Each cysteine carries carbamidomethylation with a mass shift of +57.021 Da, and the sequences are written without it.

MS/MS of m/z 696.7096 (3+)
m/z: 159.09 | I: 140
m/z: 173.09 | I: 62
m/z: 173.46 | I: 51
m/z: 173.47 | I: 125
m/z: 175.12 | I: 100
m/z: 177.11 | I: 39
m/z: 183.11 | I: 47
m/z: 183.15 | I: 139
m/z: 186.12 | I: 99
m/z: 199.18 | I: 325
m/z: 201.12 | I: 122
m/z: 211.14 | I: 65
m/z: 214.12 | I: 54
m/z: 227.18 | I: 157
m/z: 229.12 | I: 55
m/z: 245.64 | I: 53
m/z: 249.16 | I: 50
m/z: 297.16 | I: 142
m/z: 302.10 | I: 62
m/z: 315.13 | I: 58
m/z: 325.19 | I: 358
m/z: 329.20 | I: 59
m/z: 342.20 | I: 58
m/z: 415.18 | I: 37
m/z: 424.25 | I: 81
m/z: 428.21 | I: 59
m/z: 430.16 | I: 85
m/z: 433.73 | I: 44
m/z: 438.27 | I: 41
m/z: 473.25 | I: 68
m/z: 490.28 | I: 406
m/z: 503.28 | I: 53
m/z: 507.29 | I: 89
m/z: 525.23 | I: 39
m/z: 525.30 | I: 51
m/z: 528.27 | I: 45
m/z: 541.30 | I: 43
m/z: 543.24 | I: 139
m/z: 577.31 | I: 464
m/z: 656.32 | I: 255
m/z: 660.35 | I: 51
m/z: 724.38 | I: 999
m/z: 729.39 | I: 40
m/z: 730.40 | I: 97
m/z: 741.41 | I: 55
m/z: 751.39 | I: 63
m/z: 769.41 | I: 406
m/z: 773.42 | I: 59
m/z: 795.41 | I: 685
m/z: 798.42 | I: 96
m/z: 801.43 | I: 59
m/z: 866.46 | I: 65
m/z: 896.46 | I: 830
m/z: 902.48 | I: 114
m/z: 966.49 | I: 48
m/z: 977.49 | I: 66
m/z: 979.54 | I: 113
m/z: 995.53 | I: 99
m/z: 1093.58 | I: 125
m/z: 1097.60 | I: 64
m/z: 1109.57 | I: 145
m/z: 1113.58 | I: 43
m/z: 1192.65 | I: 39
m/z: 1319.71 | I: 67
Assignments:
m/z 175.12: y1
m/z 490.28: y4
m/z 245.64: y4²⁺
m/z 577.31: y5
m/z 724.38: y6
m/z 795.41: y7
m/z 896.46: y8
m/z 995.53: y9
m/z 1109.57: y10
m/z 1319.71: y12
m/z 227.18: b2
m/z 342.20: b3
m/z 528.27: b5
m/z 656.32: b6
m/z 769.41: b7
m/z 866.46: b8
m/z 979.54: b9
m/z 1093.58: b10
m/z 1192.65: b11
m/z 473.25: y4-NH3
m/z 751.39: b7-H2O
m/z 199.18: a2
m/z 741.41: a7
m/z 173.09: internal TA
m/z 183.11: internal VT-H2O
m/z 183.15: internal LP-CO
m/z 186.12: internal NV-CO
m/z 201.12: internal VT
m/z 211.14: internal LP
m/z 214.12: internal NV
m/z 229.12: internal LD
m/z 302.10: internal DGE
m/z 315.13: internal GEQ
m/z 325.19: internal PIN
m/z 415.18: internal LDGE
m/z 424.25: internal PINV
m/z 428.21: internal GEQL
m/z 430.16: internal DGEQ
m/z 438.27: internal LPIN
m/z 525.30: internal PINVT
Sequences that fit:
* ILDGEQLPINVTAFSPAFR: 99%
Chemical formula: C96H150N24O28; Precursor error: +0.9 ppm; Cleavages seen: 14 of 18; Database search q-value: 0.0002; Order not fixed by the main ion series: G4-E5, P16-F18

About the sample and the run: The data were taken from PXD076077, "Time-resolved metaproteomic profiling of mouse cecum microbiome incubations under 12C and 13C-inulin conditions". Digestion of the proteins employed trypsin. Fragmentation was carried out by HCD, with Orbitrap Fusion as the instrument.